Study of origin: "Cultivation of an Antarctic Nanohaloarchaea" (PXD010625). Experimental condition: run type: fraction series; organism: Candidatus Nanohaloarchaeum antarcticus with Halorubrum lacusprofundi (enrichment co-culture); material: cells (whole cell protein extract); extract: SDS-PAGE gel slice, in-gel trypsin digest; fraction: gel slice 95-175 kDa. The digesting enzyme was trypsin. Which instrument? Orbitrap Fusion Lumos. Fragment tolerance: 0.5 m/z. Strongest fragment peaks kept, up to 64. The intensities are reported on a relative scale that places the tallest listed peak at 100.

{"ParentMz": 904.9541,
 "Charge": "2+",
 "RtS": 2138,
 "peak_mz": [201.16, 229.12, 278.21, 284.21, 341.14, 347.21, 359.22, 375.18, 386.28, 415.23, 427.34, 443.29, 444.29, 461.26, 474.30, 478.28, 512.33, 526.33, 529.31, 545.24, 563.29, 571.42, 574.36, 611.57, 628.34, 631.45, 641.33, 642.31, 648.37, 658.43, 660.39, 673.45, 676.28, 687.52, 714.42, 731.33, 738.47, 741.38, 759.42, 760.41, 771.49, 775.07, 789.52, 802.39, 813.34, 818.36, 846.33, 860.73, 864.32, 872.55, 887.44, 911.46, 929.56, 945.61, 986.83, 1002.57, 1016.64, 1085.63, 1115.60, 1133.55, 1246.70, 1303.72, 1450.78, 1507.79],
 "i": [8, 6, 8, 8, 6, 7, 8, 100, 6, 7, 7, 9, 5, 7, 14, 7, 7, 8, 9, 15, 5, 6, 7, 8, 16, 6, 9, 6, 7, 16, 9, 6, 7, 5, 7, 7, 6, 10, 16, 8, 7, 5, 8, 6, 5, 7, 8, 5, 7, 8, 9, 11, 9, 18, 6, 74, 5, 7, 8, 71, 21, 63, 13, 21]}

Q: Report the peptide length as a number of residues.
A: Number of residues: 18.

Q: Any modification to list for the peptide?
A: Negative.

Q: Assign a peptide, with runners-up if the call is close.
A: TSLGFGLMGGQSQAVPMK (confident, 99%)

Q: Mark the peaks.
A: y2 (278.21); y3 (375.18); y4 (474.30); y6 (673.45); y7 (760.41); y9 (945.61); y10 (1002.57); y11 (1133.55); y12 (1246.70); y13 (1303.72); y14 (1450.78); y15 (1507.79); b4 (359.22); b6 (563.29); b7 (676.28); y11-H2O (1115.60); b3-H2O (284.21); b4-H2O (341.14); b7-H2O (658.43); b8-H2O (789.52); a5 (478.28); a7 (648.37); b6-H2O or y5 (545.24)

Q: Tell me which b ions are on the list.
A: b4, b6 and b7.

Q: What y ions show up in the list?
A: y2, y3, y4, y6, y7, y9, y10, y11, y12, y13, y14 and y15.